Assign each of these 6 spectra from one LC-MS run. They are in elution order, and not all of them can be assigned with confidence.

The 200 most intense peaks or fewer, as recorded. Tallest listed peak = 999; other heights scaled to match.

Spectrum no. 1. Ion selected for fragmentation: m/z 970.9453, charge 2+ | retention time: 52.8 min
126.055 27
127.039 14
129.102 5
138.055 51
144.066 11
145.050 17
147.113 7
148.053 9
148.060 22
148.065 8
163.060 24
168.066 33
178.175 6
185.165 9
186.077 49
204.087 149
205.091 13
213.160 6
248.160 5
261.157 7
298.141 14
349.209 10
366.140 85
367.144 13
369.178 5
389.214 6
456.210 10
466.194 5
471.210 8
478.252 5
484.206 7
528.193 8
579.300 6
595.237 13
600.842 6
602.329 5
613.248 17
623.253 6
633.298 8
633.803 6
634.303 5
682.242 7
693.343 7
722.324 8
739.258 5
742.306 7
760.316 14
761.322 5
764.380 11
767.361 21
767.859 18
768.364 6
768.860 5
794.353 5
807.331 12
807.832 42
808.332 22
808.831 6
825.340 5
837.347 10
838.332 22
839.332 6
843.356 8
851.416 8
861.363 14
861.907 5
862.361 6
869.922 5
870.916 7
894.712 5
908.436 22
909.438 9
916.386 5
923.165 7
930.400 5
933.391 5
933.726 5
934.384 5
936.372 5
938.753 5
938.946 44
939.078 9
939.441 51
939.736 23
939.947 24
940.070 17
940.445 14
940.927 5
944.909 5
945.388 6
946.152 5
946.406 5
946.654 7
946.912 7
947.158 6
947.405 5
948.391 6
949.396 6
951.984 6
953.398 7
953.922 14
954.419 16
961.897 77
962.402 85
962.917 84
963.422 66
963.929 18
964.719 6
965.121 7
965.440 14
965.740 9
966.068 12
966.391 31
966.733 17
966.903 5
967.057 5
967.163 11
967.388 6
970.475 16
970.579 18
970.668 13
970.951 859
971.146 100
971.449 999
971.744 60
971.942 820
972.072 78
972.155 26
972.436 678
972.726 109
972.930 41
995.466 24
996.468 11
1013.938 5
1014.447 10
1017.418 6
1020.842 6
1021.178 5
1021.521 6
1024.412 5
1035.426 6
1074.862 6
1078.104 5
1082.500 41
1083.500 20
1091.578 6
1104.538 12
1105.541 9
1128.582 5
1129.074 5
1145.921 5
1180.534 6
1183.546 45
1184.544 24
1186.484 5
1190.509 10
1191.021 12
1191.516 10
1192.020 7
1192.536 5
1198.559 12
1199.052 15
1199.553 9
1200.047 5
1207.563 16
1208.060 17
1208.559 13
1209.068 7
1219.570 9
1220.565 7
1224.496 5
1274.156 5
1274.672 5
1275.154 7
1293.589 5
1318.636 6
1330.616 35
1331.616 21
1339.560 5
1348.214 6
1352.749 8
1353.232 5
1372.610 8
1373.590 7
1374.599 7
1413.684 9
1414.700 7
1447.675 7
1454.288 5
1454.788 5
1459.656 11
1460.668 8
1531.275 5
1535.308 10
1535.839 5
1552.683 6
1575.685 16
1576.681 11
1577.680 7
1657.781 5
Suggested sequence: M[Oxidation]SMKEVDEQMLN[Deamidated]VQNK
Chance of being right: 35%
Could also be: MSM[Oxidation]KEVDEQ[Deamidated]MLNVQNK (10%); M[Oxidation]SMKEVDEQ[Deamidated]MLNVQNK (10%)
These differ only in where the modification sits.
Assignments for the first candidate: 939.441 (parent-CH4SO²⁺+i) | 938.946 (parent-CH4SO²⁺) | 966.391 (b8) | 939.947 (parent-CH4SO²⁺+2i) | 613.248 (b10²⁺) | 940.445 (parent-CH4SO²⁺+3i) | 1104.538 (y9) | 837.347 (b7) | 1219.570 (y10) | 1105.541 (y9+i) | 722.324 (b6) | 147.113 (y1) | 261.157 (y2) | 1447.675 (y12) | 1220.565 (y10+i) | 948.391 (b8-H2O) | 1318.636 (y11) | 949.396 (b8-H2O+i) | 1552.683 (b13) | 389.214 (y3) | 623.253 (b5) | 129.102 (y1-H2O)

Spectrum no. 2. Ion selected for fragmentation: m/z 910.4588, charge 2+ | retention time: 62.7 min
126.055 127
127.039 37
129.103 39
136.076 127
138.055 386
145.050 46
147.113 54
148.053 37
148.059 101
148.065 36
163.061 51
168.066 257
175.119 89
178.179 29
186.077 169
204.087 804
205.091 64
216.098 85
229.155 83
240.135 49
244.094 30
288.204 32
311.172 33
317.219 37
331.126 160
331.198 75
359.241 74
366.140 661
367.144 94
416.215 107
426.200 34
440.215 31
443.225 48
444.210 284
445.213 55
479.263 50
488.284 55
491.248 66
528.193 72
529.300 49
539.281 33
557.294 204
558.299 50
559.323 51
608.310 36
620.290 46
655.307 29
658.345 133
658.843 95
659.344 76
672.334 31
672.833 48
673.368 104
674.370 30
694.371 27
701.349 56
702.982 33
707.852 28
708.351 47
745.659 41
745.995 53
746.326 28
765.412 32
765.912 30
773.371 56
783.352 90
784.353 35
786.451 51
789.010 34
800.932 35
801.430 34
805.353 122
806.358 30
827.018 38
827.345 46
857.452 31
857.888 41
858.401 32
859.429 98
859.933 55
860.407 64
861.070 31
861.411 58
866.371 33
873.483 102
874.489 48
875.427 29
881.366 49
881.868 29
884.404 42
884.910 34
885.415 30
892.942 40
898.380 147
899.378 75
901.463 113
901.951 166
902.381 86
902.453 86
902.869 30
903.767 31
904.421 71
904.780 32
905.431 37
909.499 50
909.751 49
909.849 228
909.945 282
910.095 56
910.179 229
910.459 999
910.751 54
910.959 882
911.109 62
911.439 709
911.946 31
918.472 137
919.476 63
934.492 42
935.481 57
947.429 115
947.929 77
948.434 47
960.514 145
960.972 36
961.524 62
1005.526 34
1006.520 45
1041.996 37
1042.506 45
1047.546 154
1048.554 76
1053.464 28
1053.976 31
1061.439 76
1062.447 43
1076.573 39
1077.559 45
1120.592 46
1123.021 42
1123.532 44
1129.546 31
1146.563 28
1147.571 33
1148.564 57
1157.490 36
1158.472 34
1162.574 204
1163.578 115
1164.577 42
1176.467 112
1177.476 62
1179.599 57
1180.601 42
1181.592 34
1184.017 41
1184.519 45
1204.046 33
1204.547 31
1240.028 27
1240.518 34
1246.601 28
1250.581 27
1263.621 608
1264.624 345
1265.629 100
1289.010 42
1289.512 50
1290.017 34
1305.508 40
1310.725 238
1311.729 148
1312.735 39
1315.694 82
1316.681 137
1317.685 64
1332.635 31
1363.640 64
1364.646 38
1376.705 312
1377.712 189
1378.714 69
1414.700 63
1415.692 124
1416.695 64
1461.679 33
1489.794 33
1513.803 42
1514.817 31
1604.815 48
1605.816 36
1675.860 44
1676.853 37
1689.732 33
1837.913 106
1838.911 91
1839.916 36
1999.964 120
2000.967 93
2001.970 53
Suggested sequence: SQN[Deamidated]IITDSSSLNAEAIR
Chance of being right: 95%
Bond coverage: 15 of 16
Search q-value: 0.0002
Assignments: 910.459 (parent²⁺) | 910.959 (parent²⁺+i) | 1263.621 (y12) | 1264.624 (y12+i) | 1376.705 (y13) | 444.210 (b4) | 1162.574 (y11) | 557.294 (b5) | 1377.712 (y13+i) | 901.951 (parent-NH3²⁺) | 331.126 (b3) | 1047.546 (y10) | 960.514 (y9) | 658.345 (b6) | 1163.578 (y11+i) | 947.429 (b9) | 416.215 (a4) | 673.368 (y6) | 873.483 (y8) | 1265.629 (y12+2i) | 175.119 (y1) | 902.453 (parent-NH3²⁺+i) | 216.098 (b2) | 1048.554 (y10+i) | 659.344 (b6+i) | 359.241 (y3) | 1378.714 (y13+2i) | 860.407 (b8) | 961.524 (y9+i) | 861.411 (b8+i) | 773.371 (b7) | 445.213 (b4+i) | 488.284 (y4) | 786.451 (y7) | 559.323 (y5) | 558.299 (b5+i) | 529.300 (a5) | 1604.815 (y15) | 874.489 (y8+i) | 948.434 (b9+i) | 1164.577 (y11+2i) | 1605.816 (y15+i) | 426.200 (b4-H2O) | 1461.679 (b14) | 539.281 (b5-H2O) | 1489.794 (y14) | 288.204 (y2) | 1332.635 (b13) | 1129.546 (b11-H2O) | 674.370 (y6+i) | 1246.601 (y12-NH3)

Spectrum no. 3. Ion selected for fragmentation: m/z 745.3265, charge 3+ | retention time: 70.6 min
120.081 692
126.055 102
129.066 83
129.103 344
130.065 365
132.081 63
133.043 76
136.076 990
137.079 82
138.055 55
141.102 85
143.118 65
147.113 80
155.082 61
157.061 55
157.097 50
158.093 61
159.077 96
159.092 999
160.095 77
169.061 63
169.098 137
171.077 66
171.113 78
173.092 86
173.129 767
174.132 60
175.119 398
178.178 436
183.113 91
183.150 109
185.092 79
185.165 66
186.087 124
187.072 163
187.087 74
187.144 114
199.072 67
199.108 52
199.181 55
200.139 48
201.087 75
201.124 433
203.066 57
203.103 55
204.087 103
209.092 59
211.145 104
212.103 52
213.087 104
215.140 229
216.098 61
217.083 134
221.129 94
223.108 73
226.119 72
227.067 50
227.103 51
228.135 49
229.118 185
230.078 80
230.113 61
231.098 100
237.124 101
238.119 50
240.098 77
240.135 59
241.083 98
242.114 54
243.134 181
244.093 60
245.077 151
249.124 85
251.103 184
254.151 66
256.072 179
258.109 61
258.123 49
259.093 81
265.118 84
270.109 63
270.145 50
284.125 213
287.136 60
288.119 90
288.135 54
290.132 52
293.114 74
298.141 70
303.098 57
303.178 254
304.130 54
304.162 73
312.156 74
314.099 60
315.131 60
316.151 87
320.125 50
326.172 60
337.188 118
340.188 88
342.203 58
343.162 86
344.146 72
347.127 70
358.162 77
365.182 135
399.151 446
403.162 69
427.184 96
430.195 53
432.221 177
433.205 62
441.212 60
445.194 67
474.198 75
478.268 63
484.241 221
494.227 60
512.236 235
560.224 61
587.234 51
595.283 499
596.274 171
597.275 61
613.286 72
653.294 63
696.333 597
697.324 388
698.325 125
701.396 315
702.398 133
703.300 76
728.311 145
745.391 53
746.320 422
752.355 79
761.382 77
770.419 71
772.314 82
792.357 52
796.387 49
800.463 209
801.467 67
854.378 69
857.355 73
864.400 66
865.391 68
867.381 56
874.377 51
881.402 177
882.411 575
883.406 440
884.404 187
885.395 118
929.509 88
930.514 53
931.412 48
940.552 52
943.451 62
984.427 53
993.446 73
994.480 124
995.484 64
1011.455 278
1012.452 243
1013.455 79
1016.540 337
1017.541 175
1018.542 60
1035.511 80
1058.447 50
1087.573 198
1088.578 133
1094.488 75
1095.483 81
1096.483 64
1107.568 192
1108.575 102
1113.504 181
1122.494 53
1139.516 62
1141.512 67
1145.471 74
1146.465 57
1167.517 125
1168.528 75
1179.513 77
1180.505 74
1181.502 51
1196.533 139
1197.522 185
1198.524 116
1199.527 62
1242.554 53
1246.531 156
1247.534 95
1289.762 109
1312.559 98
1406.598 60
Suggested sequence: TVN[Deamidated]DLEDSYGQQ[Deamidated]WTYEQR
Chance of being right: 95%
Bond coverage: 11 of 17
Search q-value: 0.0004
Assignments: 159.092 (imm W) | 136.076 (imm Y) | 173.129 (a2) | 696.333 (y5) | 882.411 (y6) | 595.283 (y4) | 201.124 (b2) | 175.119 (y1) | 1011.455 (y7) | 303.178 (y2) | 1012.452 (y7+i) | 432.221 (y3) | 1196.533 (y9) | 183.113 (b2-H2O) | 316.151 (b3) | 137.079 (imm Y+i) | 1013.455 (y7+2i) | 358.162 (internal-DLE) | 160.095 (imm W+i) | 1179.513 (y9-NH3) | 857.355 (b8-H2O) | 993.446 (y7-H2O) | 344.146 (internal-N[Deamidated]DL) | 865.391 (y6-NH3) | 445.194 (internal-LEDS) | 864.400 (y6-H2O) | 1139.516 (y8) | 158.093 (y1-NH3) | 174.132 (a2+i) | 315.131 (internal-GQQ[Deamidated]) | 1122.494 (y8-NH3) | 1058.447 (y17-NH3²⁺)

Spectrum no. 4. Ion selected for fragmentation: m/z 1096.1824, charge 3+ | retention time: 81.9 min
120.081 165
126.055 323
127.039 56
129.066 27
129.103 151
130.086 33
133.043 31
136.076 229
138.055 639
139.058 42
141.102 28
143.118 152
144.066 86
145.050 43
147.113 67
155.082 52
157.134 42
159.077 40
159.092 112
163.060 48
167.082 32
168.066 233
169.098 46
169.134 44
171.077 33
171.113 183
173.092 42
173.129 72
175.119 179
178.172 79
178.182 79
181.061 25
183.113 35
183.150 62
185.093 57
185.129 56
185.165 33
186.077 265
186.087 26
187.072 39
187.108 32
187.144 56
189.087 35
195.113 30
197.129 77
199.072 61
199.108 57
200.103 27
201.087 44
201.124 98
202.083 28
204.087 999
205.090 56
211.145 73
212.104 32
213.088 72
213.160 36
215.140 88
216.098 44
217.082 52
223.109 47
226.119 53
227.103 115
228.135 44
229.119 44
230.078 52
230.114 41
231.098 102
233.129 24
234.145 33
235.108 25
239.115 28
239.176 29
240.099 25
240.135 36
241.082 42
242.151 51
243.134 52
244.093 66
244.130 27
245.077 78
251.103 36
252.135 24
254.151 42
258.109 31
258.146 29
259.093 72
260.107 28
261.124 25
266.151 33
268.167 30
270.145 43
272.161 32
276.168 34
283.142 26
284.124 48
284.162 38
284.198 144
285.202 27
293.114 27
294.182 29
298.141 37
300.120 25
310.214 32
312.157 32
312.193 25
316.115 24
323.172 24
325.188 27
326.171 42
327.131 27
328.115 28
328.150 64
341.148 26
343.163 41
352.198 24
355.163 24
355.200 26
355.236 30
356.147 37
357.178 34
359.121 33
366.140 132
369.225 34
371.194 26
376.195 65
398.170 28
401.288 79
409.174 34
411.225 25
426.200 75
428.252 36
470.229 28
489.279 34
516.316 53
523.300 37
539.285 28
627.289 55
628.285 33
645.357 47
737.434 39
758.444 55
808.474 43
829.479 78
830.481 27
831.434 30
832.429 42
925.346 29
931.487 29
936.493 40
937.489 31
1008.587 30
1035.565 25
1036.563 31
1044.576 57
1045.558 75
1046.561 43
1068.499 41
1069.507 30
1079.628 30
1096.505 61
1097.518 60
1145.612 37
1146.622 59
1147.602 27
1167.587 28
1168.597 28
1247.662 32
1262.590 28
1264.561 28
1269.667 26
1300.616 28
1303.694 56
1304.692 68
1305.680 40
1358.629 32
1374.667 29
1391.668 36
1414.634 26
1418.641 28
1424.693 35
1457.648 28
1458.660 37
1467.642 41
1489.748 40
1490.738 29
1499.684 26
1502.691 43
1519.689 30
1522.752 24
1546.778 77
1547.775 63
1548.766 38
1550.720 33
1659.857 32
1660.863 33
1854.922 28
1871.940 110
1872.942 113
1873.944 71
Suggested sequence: AVLASMDNEN[Deamidated]MHTPDIGGQGTTSEAIQ[Deamidated]DIIR
Chance of being right: 40%
Could also be: AVLASMDN[Deamidated]ENMHTPDIGGQGTTSEAIQ[Deamidated]DIIR (40%)
These differ only in where the modification sits.
Assignments for the first candidate: 171.113 (b2) | 175.119 (y1) | 143.118 (a2) | 284.198 (b3) | 1872.942 (y18+i) | 1871.940 (y18) | 401.288 (y3) | 829.479 (y7) | 1546.778 (y15) | 1045.558 (y9) | 1873.944 (y18+2i) | 1547.775 (y15+i) | 758.444 (y6) | 516.316 (y4) | 645.357 (y5) | 1046.561 (y9+i) | 1489.748 (y14) | 1548.766 (y15+2i) | 1660.863 (y16+i) | 1247.662 (y11) | 1659.857 (y16) | 355.236 (b4) | 1854.922 (y18-NH3) | 1457.648 (y27-H2O²⁺) | 830.481 (y7+i) | 285.202 (b3+i) | 1414.634 (y26-NH3²⁺)

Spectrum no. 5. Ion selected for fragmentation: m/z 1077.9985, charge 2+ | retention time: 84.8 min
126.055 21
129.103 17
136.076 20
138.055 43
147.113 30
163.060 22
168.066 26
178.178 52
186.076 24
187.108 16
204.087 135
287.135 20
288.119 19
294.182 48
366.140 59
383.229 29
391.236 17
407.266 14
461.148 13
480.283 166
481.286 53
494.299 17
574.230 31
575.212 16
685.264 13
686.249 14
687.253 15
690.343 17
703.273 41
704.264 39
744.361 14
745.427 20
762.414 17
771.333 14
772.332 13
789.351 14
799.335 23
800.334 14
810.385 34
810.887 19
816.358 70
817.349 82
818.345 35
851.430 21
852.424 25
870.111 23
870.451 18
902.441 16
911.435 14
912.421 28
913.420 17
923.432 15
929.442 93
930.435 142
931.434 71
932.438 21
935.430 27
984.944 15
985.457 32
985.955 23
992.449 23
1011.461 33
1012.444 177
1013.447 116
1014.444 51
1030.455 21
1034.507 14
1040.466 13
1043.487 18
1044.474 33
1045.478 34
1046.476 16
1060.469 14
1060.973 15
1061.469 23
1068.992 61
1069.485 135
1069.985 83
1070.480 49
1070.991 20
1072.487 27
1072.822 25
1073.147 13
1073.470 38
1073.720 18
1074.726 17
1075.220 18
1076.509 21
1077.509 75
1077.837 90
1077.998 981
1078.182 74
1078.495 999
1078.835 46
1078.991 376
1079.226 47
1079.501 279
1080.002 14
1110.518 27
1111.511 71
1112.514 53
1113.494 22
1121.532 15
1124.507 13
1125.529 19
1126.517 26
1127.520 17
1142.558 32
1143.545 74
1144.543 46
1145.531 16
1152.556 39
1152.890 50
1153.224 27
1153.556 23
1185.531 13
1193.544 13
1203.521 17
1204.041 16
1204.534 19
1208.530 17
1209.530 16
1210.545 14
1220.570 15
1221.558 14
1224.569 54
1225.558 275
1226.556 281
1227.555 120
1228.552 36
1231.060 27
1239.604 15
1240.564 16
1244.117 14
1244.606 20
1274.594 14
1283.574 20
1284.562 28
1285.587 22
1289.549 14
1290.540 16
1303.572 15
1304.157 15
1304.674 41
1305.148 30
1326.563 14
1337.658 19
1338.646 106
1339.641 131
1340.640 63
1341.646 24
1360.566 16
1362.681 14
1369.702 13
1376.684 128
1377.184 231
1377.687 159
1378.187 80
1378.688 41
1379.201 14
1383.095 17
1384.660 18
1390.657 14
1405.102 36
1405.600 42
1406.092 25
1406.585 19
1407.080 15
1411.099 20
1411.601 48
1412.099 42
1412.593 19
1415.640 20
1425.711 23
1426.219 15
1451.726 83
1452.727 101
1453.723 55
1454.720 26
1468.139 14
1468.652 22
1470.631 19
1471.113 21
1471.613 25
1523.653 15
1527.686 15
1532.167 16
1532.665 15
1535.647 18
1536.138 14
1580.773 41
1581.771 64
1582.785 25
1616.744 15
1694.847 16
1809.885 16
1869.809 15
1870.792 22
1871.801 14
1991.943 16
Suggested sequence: GQ[Deamidated]C[Carbamidomethyl]DLELINVC[Carbamidomethyl]NEN[Deamidated]SLFK
Chance of being right: 35%
Could also be: GQ[Deamidated]C[Carbamidomethyl]DLELINVC[Carbamidomethyl]N[Deamidated]ENSLFK (30%)
These differ only in where the modification sits.
Assignments for the first candidate: 1078.495 (parent²⁺+i) | 1077.998 (parent²⁺) | 1078.991 (parent²⁺+2i) | 1226.556 (y10+i) | 1079.501 (parent²⁺+3i) | 1225.558 (y10) | 1012.444 (y8) | 930.435 (b8) | 1069.485 (parent-NH3²⁺) | 1339.641 (y11+i) | 1227.555 (y10+2i) | 1013.447 (y8+i) | 1338.646 (y11) | 1452.727 (y12+i) | 1451.726 (y12) | 1069.985 (parent-NH3²⁺+i) | 817.349 (b7) | 1143.545 (b10) | 1111.511 (y9) | 931.434 (b8+i) | 1581.771 (y13+i) | 1340.640 (y11+2i) | 1068.992 (parent-H2O²⁺) | 1453.723 (y12+2i) | 1112.514 (y9+i) | 1014.444 (y8+2i) | 1070.480 (parent-NH3²⁺+2i) | 294.182 (y2) | 1144.543 (b10+i) | 1580.773 (y13) | 704.264 (b6) | 1228.552 (y10+3i) | 1045.478 (b9+i) | 1044.474 (b9) | 147.113 (y1) | 912.421 (b8-H2O) | 1454.720 (y12+3i) | 1126.517 (b10-NH3) | 1582.785 (y13+2i) | 852.424 (y7) | 1341.646 (y11+3i) | 799.335 (b7-H2O) | 932.438 (b8+2i) | 1070.991 (parent-NH3²⁺+3i) | 1125.529 (b10-H2O) | 1127.520 (b10-NH3+i) | 1208.530 (y10-NH3) | 129.103 (y1-H2O) | 494.299 (y4) | 913.420 (b8-H2O+i) | 1046.476 (b9+2i) | 1209.530 (y10-NH3+i) | 575.212 (b5) | 1303.572 (b11) | 984.944 (y16²⁺) | 800.334 (b7-H2O+i) | 686.249 (b6-H2O) | 407.266 (y3) | 789.351 (a7) | 1040.466 (y17-H2O²⁺)

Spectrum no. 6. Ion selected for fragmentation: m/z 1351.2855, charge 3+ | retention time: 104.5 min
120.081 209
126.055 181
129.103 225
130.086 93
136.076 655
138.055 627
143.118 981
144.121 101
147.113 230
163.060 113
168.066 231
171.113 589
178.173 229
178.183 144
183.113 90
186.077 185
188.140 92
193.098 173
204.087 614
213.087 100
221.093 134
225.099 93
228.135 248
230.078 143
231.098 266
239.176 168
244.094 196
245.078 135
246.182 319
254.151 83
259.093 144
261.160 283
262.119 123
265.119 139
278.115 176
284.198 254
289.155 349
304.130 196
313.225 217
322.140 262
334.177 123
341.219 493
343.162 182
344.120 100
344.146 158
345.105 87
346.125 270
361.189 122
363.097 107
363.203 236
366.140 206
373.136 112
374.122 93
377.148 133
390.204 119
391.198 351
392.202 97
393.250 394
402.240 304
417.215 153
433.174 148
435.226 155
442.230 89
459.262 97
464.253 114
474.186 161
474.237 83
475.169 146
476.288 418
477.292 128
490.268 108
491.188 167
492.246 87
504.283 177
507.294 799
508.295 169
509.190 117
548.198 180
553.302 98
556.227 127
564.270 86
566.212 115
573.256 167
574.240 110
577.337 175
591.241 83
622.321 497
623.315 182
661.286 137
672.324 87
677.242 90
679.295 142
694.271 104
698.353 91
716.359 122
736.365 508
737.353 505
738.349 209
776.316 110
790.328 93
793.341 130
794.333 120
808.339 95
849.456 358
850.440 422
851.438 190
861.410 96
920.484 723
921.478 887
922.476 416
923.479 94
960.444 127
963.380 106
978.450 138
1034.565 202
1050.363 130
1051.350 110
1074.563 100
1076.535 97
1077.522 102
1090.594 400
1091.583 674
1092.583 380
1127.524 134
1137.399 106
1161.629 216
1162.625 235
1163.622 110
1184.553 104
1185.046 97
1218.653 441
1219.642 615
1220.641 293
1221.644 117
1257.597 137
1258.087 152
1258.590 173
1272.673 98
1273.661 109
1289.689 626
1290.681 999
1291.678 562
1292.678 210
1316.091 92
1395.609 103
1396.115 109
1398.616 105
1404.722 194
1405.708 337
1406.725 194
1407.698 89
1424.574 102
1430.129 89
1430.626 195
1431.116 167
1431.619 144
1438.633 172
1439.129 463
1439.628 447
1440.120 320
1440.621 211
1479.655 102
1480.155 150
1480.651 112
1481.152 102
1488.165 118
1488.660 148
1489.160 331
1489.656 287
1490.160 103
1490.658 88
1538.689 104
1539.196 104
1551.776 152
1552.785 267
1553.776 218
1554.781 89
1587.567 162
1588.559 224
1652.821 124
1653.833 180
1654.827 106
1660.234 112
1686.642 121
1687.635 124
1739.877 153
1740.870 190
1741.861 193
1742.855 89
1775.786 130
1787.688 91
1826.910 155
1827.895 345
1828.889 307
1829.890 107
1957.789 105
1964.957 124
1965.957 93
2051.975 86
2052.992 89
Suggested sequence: GILGYTEDQ[Deamidated]VVSC[Carbamidomethyl]DFNSNSHSSTFDAGAGIALN[Deamidated]DNFVK
Chance of being right: 80%
Could also be: GILGYTEDQVVSC[Carbamidomethyl]DFNSNSHSSTFDAGAGIALN[Deamidated]DNFVK isolated at M+1 (5%)
Either deamidation, or the instrument picked a heavier isotope.
Assignments for the first candidate: 1290.681 (y13) | 143.118 (a2) | 921.478 (y8) | 507.294 (y4) | 1091.583 (y10) | 136.076 (imm Y) | 1219.642 (y12) | 171.113 (b2) | 1291.678 (y13+i) | 737.353 (y6) | 622.321 (y5) | 341.219 (b4) | 1439.129 (y27²⁺+i) | 1439.628 (y27²⁺+2i) | 850.440 (y7) | 476.288 (a5) | 922.476 (y8+i) | 393.250 (y3) | 1092.583 (y10+i) | 1827.895 (y18) | 1405.708 (y14) | 1489.160 (y28²⁺+2i) | 1440.120 (y27²⁺+3i) | 246.182 (y2) | 1828.889 (y18+i) | 1220.641 (y12+i) | 1489.656 (y28²⁺+3i) | 346.125 (internal-TED) | 1552.785 (y15) | 231.098 (internal-TE) | 322.140 (internal-GYT) | 284.198 (b3) | 1162.625 (y11) | 147.113 (y1) | 129.103 (y1-H2O) | 1553.776 (y15+i) | 313.225 (a4) | 1292.678 (y13+2i) | 120.081 (imm F) | 1034.565 (y9) | 304.130 (internal-GYT-H2O) | 244.094 (internal-DAG) | 1430.626 (y27-NH3²⁺+i) | 1741.861 (y17+i) | 851.438 (y7+i) | 1740.870 (y17) | 1653.833 (y16) | 504.283 (b5) | 193.098 (internal-GY-CO) | 1438.633 (y27²⁺) | 508.295 (y4+i) | 1431.116 (y27-NH3²⁺+2i) | 344.146 (internal-DQ[Deamidated]V) | 435.226 (internal-LGYT) | 417.215 (y7-NH3²⁺) | 1480.155 (y28-NH3²⁺+i) | 1488.660 (y28²⁺+i) | 475.169 (internal-TEDQ[Deamidated]) | 1431.619 (y27-NH3²⁺+3i) | 230.078 (internal-DN) | 265.119 (internal-YT) | 978.450 (b9) | 1257.597 (y24²⁺) | 245.078 (internal-ED) | 221.093 (internal-GY) | 377.148 (internal-DFN) | 477.292 (a5+i) | 960.444 (b9-H2O) | 1964.957 (y19) | 262.119 (internal-FN) | 334.177 (internal-LGY) | 361.189 (internal-NFV) | 716.359 (b7-H2O) | 1488.165 (y28²⁺) | 1221.644 (y12+2i) | 509.190 (internal-YTED) | 1480.651 (y28-NH3²⁺+2i) | 1163.622 (y11+i) | 1273.661 (y13-NH3) | 490.268 (y4-NH3) | 1829.890 (y18+2i) | 363.097 (internal-SC[Carbamidomethyl]D) | 1654.827 (y16+i) | 1538.689 (b14) | 1479.655 (y28-NH3²⁺) | 1481.152 (y28-NH3²⁺+3i) | 1077.522 (b10) | 144.121 (a2+i) | 213.087 (internal-TE-H2O) | 1074.563 (y10-NH3) | 1272.673 (y13-H2O) | 923.479 (y8+2i) | 1965.957 (y19+i) | 130.086 (y1-NH3) | 225.099 (internal-SH) | 374.122 (internal-EDQ[Deamidated]) | 1430.129 (y27-NH3²⁺) | 1554.781 (y15+2i) | 1742.855 (y17+2i) | 2052.992 (y20+i) | 345.105 (internal-N[Deamidated]DN) | 2051.975 (y20) | 254.151 (y4²⁺)

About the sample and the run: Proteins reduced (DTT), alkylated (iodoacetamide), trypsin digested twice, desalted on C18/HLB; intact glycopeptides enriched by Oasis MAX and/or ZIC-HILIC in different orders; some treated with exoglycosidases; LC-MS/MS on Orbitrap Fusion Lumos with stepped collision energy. Recorded for this sample: organism: Mus musculus; material: brain; treatment: sialidase. The protein sample was treated with trypsin for digestion. How were the spectra acquired? On Orbitrap Fusion Lumos, using HCD.